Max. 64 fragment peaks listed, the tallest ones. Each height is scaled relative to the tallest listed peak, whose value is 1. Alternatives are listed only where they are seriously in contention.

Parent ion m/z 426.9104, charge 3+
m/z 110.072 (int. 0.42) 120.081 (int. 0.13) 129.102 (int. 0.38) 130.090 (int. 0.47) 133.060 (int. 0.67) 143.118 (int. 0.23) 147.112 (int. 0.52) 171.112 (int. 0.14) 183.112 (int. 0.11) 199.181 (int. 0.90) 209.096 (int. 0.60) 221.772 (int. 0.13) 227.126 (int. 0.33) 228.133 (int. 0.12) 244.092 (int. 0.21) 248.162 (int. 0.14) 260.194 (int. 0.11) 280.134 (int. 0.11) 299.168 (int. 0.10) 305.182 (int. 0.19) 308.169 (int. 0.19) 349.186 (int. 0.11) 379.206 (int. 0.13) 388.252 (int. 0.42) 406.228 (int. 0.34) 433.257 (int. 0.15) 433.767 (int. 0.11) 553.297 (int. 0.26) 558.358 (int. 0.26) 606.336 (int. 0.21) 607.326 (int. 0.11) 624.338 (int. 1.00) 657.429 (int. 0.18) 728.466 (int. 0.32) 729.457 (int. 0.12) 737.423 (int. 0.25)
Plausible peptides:
1. DQVAHAVGIGAIK | near certain, 99%
Precursor error: +0.1 ppm | Share of listed intensity explained: 34% | Bonds covered: 8 of 12 | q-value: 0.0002 | From protein: Arginine--tRNA ligase (argS, Q54869) | Location: 408-420 | Taxon: Streptococcus pneumoniae
Interpreted peaks: 147.112 is y1, 260.194 is y2, 388.252 is y4, 558.358 is y6, 657.429 is y7, 728.466 is y8, 433.257 is y9^2, 244.092 is b2, 129.102 is y1-H2O, 228.133 is int. AVG, 299.168 is int. QVA, 308.169 is int. VAH, 379.206 is int. VAHA, 110.072 is H immonium

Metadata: Species listed for the study: Streptococcus pneumoniae TIGR4 and Streptococcus pneumoniae D39. Experimental condition: strain: TIGR4; genotype: wild type; material: cell lysate; extract: size-exclusion fractions 4-5, >10 kDa, SDS-PAGE band. Proteins were proteolysed with trypsin. The instrument in this experiment was Q Exactive HF.